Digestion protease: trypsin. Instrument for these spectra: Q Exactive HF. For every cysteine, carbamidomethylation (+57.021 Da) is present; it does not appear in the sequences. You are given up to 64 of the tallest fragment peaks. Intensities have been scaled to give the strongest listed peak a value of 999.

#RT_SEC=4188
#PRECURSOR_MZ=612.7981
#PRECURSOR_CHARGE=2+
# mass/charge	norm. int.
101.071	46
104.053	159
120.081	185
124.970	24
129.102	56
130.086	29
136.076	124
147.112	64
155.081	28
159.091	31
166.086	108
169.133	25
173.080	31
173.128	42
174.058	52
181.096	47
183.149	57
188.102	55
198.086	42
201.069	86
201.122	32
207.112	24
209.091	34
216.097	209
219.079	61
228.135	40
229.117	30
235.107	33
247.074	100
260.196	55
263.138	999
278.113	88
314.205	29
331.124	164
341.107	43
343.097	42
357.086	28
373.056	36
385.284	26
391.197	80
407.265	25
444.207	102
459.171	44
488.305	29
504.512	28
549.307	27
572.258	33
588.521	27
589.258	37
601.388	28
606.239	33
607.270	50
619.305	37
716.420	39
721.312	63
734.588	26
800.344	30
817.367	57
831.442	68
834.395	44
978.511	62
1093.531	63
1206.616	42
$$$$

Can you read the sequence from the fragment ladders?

Neutral mass 1223.582 Da (precursor m/z 612.7981, 2+).

y series | from C-terminus | start H2O + H+ (19.018):
y1 147.112: +128.094 = K
y2 260.196: +113.084 = L/I
y4 488.305: +228.109 = possibly D + L/I, or E + V, or M + P
y5 601.388: +113.083 = L/I
y6 716.420: +115.032 = D
y7 831.442: +115.022 = D
y8 978.511: +147.069 = F
y9 1093.531: +115.020 = D
Mass difference, last y ion to MH+: 131.06 = M

These steps get as far as MDFDDL<gap 228.109>LK, leaving the gaps open. I and L are not distinguished.

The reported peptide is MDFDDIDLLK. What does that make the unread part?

DL weighs 228.111, for the gap of 228.109.
Whole peptide: calculated 1223.574 Da, measured 1223.582.

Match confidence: fairly high, 90%
Fragment assignments:
ion	m/z
y1	147.112
y2	260.196
y4	488.305
y5	601.388
y6	716.420
y7	831.442
y8	978.511
y9	1093.531
b2	247.074
y1-H2O	129.102
y1-NH3	130.086
a2	219.079
int. DDID	459.171
M immonium	104.053
F immonium	120.081